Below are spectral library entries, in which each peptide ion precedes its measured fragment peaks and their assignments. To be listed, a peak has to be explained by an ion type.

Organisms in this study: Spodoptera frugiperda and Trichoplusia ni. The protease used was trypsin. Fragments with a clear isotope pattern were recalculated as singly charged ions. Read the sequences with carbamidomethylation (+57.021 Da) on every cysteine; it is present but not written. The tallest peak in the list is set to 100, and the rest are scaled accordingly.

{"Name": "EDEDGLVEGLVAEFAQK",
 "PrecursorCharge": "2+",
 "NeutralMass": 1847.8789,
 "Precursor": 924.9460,
 "data": [[120.081,18,"Imm-F"],[129.102,29,"y1-H2O"],[130.086,18,"y1-NH3"],[143.118,6,"int. GL-CO"],[147.113,33,"y1"],[159.076,3,"int. EG-CO"],[171.113,6,"int. GL"],[187.071,5,"int. EG"],[201.087,4,"int. AE"],[201.125,6,"int. VE-CO"],[213.160,5,"int. LV"],[217.081,6,"a2"],[219.113,4,"int. FA"],[227.066,28,"b2-H2O"],[229.118,15,"int. VE"],[245.077,35,"b2"],[258.145,22,"y2-NH3"],[275.171,12,"y2"],[284.088,8,"int. EDG-H2O"],[286.140,20,"int. DGL"],[300.156,16,"int. EGL"],[302.099,15,"int. EDG"],[341.218,100,"int. GLVA"],[346.208,25,"y3"],[348.155,6,"int. AEF"],[356.112,11,"b3-H2O"],[399.225,15,"int. GLVE"],[415.183,8,"int. EDGL"],[417.127,7,"int. DEDG"],[419.193,4,"int. AEFA"],[471.137,7,"b4-H2O"],[493.278,39,"y4"],[528.161,28,"b5-H2O"],[622.320,31,"y5"],[631.256,15,"a6"],[641.244,7,"b6-H2O"],[659.249,6,"b6"],[693.359,37,"y6"],[740.304,6,"b7-H2O"],[758.328,4,"b7"],[792.428,24,"y7"],[962.533,55,"y9"],[1073.572,12,"y10-H2O"],[1091.580,37,"y10"],[1190.649,51,"y11"]]}
ID confidence: firm

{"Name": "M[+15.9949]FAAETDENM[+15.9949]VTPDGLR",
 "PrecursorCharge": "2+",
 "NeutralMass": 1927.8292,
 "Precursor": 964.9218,
 "data": [[115.087,3,"int. AA-CO"],[120.081,6,"Imm-F"],[143.081,4,"int. AA"],[158.095,6,"y1-NH3"],[173.093,2,"int. AE-CO"],[175.119,34,"y1"],[185.092,7,"int. PD-CO"],[201.087,5,"int. AE"],[201.122,2,"int. VT"],[213.086,3,"int. PD"],[217.081,4,"int. TD"],[219.113,4,"int. FA"],[231.113,18,"b2-CH4SO"],[267.116,66,"a2"],[272.124,3,"int. AAE"],[290.150,4,"int. FAA"],[295.111,100,"b2"],[302.150,28,"b3-CH4SO"],[345.224,98,"y3"],[346.125,3,"int. ETD"],[366.148,94,"b3"],[373.187,9,"b4-CH4SO"],[437.185,15,"b4"],[502.230,5,"b5-CH4SO"],[538.237,2,"a5"],[540.280,8,"y5-NH3"],[557.304,87,"y5"],[566.227,4,"b5"],[641.327,4,"y6-NH3"],[658.351,43,"y6"],[757.421,15,"y7"],[904.460,5,"y8"],[954.499,13,"y9-CH4SO"],[1018.500,9,"y9"],[1083.543,18,"y10-CH4SO"],[1129.525,3,"y10-H2O"],[1147.538,7,"y10"],[1198.568,20,"y11-CH4SO"],[1262.568,10,"y11"],[1299.616,33,"y12-CH4SO"],[1363.615,16,"y12"],[1428.660,23,"y13-CH4SO"],[1474.645,3,"y13-H2O"],[1492.656,9,"y13"],[1499.696,29,"y14-CH4SO"],[1545.687,2,"y14-H2O"],[1563.695,12,"y14"],[1570.735,13,"y15-CH4SO"],[1634.729,5,"y15"]]}
ID confidence: firm

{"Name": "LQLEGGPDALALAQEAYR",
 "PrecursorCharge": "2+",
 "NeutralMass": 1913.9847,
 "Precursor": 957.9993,
 "data": [[136.076,6,"Imm-Y"],[158.092,2,"y1-NH3"],[175.119,21,"y1"],[185.128,3,"int. AL"],[187.071,3,"int. EG"],[213.087,7,"int. PD"],[214.155,8,"a2"],[215.139,6,"int. LE-CO"],[225.123,23,"b2-NH3"],[242.150,100,"b2"],[243.133,6,"int. LE"],[244.093,3,"int. EGG"],[270.108,5,"int. GPD"],[284.123,5,"int. PDA"],[300.153,8,"int. LEG"],[327.130,5,"int. GGPD"],[355.234,17,"b3"],[357.177,9,"int. LEGG"],[371.192,6,"int. QLE"],[409.218,15,"y3"],[538.262,10,"y4"],[666.318,13,"y5"],[737.355,32,"y6"],[850.438,28,"y7"],[921.478,46,"y8"],[1034.562,26,"y9"],[1105.600,31,"y10"],[1220.628,5,"y11"],[1317.680,41,"y12"],[1374.701,22,"y13"],[1431.722,56,"y14"],[1542.757,11,"y15-H2O"],[1560.764,25,"y15"],[1673.850,19,"y16"]]}
ID confidence: firm

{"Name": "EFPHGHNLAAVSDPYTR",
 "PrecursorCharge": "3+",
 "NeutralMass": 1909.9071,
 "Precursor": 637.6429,
 "data": [[110.072,10,"Imm-H"],[120.081,13,"Imm-F"],[136.076,7,"Imm-Y"],[143.118,4,"int. AV-CO"],[158.092,2,"y1-NH3"],[171.113,2,"int. AV"],[175.119,14,"y1"],[187.108,12,"int. VS"],[195.088,3,"int. HG"],[200.140,2,"int. NL-CO"],[228.135,3,"int. NL"],[235.120,4,"int. PH"],[240.134,2,"int. AVS-H2O"],[249.124,21,"a2"],[258.144,9,"int. AVS"],[259.108,3,"b2-H2O"],[277.118,5,"b2"],[309.131,2,"int. GHN"],[362.172,3,"int. PYT"],[429.200,3,"int. PHGH"],[519.257,6,"y4-NH3"],[536.283,100,"y4"],[537.759,2,"b10++"],[543.241,15,"int. PHGHN"],[651.312,4,"y5"],[656.327,11,"int. PHGHNL"],[687.301,6,"b6-H2O"],[738.341,17,"y6"],[801.342,33,"b7-H2O"],[819.354,16,"b7"],[837.411,10,"y7"],[904.443,11,"a8"],[908.447,17,"y8"],[914.426,15,"b8-H2O"],[932.438,11,"b8"],[975.481,2,"a9"],[979.486,11,"y9"],[985.461,11,"b9-H2O"],[1003.475,12,"b9"],[1074.514,3,"b10"]]}
ID confidence: firm